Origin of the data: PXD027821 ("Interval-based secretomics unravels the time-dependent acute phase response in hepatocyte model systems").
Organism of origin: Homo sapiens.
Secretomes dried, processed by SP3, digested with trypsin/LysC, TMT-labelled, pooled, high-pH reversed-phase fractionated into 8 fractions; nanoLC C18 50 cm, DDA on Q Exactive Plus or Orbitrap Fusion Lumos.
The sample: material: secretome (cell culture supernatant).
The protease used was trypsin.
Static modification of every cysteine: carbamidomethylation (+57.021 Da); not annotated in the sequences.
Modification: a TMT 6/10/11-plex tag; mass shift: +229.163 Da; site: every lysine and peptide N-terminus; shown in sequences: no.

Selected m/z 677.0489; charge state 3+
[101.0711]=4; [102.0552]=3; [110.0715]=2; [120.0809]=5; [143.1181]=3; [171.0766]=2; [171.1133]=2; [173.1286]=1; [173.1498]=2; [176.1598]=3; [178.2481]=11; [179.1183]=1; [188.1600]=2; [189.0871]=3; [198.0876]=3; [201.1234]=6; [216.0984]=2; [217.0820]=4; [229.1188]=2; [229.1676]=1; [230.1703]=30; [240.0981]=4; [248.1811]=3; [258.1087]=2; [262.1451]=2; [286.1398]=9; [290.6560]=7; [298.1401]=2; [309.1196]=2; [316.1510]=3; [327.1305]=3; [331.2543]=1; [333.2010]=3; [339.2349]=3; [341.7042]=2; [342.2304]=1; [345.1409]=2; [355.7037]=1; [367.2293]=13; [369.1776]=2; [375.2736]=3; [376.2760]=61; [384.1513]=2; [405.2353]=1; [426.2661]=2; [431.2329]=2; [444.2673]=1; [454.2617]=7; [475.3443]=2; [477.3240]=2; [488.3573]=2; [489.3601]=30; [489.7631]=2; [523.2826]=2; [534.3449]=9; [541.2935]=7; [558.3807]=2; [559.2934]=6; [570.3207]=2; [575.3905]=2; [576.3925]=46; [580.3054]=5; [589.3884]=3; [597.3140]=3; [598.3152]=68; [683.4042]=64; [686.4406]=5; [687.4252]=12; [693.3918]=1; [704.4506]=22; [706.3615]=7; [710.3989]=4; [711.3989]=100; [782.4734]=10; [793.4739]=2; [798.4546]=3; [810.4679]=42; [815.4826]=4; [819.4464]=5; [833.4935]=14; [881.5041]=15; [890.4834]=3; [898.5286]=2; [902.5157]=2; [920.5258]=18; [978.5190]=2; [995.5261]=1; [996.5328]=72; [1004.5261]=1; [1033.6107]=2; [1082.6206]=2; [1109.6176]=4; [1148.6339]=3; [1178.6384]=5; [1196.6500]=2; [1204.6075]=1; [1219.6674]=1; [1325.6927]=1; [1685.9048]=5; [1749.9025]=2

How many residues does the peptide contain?
Its length is 15 residues.

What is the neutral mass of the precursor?
2028.125 Da, which is the difference m/z − 1.00728 multiplied by 3.

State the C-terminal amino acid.
The residue is lysine (K).

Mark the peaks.
- imm(Q), 101.0711
- imm(E), 102.0552
- imm(H), 110.0715
- int GI-CO, 143.1181
- int GI, 171.1133
- int LS-CO, 173.1286
- int SE-CO, 189.0871
- int QS-H2O, 198.0876
- int LS, 201.1234
- int QS, 216.0984
- int SE, 217.0820
- int DL, 229.1188
- whole tag, 230.1703
- int EQ-H2O, 240.0981
- int EQ, 258.1087
- b3-H2O^2+, 262.1451
- int VAD, 286.1398
- b4-H2O^2+, 290.6560
- int DLS-H2O, 298.1401
- int DLS, 316.1510
- int SEQ-H2O, 327.1305
- a1, 339.2349
- int SEQ, 345.1409
- b1, 367.2293
- y1, 376.2760
- a2, 426.2661
- b2, 454.2617
- y2, 489.3601
- b8-H2O^2+, 489.7631
- b3-H2O, 523.2826
- b3, 541.2935
- y3-H2O, 558.3807
- a4, 570.3207
- y3, 576.3925
- b4-H2O, 580.3054
- b4, 598.3152
- a5, 683.4042
- y4-H2O, 686.4406
- y4-NH3, 687.4252
- b5-H2O, 693.3918
- y4, 704.4506
- b5, 711.3989
- a6, 782.4734
- b6, 810.4679
- y5-H2O, 815.4826
- y5, 833.4935
- b7, 881.5041
- y6-H2O, 902.5157
- y6, 920.5258
- b8-H2O, 978.5190
- b8, 996.5328
- y7, 1033.6107
- b9, 1109.6176
- y8, 1148.6339
- b10-H2O, 1178.6384
- b10, 1196.6500
- y9, 1219.6674
- b11, 1325.6927

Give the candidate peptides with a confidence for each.
HSSGIVADLSEQSLK (0.99)

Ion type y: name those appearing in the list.
y1, y2, y3, y4, y5, y6, y7, y8 and y9.

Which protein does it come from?
Protein phosphatase 1 regulatory subunit 7 (PPP1R7, Q15435), residues 35 to 49.

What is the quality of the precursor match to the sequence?
Error in ppm: -0.4 (calculated m/z 677.0492).

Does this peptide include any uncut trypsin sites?
It has none.